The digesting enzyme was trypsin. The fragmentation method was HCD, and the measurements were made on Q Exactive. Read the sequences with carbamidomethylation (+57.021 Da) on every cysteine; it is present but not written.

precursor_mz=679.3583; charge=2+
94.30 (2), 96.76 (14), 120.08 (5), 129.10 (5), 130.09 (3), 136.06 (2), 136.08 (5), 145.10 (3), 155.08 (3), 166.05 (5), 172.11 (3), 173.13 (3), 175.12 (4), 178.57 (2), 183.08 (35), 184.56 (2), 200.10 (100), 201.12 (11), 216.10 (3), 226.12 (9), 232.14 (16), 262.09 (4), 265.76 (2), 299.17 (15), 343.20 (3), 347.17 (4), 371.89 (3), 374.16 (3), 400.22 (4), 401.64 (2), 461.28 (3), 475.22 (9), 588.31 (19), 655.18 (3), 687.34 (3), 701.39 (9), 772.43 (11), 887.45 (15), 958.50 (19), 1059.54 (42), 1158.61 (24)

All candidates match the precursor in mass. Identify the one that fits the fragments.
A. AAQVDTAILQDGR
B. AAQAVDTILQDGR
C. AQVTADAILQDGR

Best fit: C
Looking at matched b and y ions, we get 7 for A, 6 for B and 14 for C.

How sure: very high
Fragment assignments: a2 (172.11), internal VT-28 (173.13), y1 (175.12), b2-17 (183.08), b2 (200.10), internal VT (201.12), y2 (232.14), b3 (299.17), y3 (347.17), b4 (400.22), y4 (475.22), y5 (588.31), y6 (701.39), y7 (772.43), y8 (887.45), y9 (958.50), y10 (1059.54), y11 (1158.61)